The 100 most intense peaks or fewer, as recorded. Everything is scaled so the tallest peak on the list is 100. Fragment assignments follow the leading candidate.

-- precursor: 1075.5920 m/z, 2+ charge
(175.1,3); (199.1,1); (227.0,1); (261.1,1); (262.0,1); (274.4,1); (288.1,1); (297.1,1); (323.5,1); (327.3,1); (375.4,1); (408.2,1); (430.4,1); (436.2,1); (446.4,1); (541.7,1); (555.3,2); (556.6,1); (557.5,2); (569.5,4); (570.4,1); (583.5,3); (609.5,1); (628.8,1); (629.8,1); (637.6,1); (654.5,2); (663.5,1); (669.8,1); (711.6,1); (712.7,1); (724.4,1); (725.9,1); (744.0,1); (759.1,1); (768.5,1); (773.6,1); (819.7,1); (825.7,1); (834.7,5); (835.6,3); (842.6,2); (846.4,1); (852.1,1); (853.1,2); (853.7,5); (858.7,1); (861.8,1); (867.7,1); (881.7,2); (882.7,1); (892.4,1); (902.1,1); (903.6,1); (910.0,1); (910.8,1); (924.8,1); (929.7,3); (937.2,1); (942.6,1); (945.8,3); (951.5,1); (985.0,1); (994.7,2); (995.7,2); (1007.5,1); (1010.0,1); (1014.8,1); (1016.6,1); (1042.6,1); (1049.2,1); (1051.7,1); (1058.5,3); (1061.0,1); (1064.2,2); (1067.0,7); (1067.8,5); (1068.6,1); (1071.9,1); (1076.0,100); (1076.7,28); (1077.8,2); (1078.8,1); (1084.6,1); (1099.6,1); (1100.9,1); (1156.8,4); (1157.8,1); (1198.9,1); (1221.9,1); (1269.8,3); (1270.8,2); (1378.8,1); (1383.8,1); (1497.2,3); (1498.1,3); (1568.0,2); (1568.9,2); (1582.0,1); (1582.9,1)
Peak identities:
175.1 y(1) +R
274.4 y(2) +V
569.5 y(5) +PVV
842.6 y(8) +SGE
929.7 y(9) +S
1042.6 y(10) +I
1099.6 y(11) +G
1156.8 y(12) +G
1269.8 y(13) +L
1497.2 y(16) +GGI
1568.0 y(17) +A
853.1 y(18)^2 +H
945.8 y(20)^2 +AN
446.4 b(4)
583.5 b(5) +H
654.5 b(6) +A
711.6 b(7) +G
768.5 b(8) +G
881.7 b(9) +I
994.7 b(10) +L
1051.7 b(11) +G
1221.9 b(13) +GI
1582.0 b(17)
637.6 b(6)-NH3
1378.8 b(15)-NH3
1067.0 precursor-H2O^2
570.4 y(5) 13C
882.7 b(9) 13C
1157.8 y(12) 13C
1270.8 y(13) 13C
1498.1 y(16) 13C
1582.9 b(17) 13C
Best match: FLANHAGGILGGISSGEPVVVR
Confidence in the match: 0.99
Other possibilities: none close
Mods: none
Calculated mass: 2149.1644 Da
Precursor error: +2.4 ppm
Backbone bonds with an ion: 15 of 21
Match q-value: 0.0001
Protein match: Chorismate synthase (aroC, A9W6U7)
Position in protein: 279-300

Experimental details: The sample comes from Methylorubrum extorquens PA1. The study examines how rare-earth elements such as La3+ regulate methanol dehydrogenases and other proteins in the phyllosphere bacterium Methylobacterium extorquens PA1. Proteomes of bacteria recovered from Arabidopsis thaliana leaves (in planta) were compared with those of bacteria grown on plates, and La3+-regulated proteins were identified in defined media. Conditions of this sample: strain: PA1; material: bacterial cells. The digest was prepared with trypsin. Recorded with HCD fragmentation (instrument: Orbitrap Fusion). Expect fragment mass errors of up to 0.5 m/z.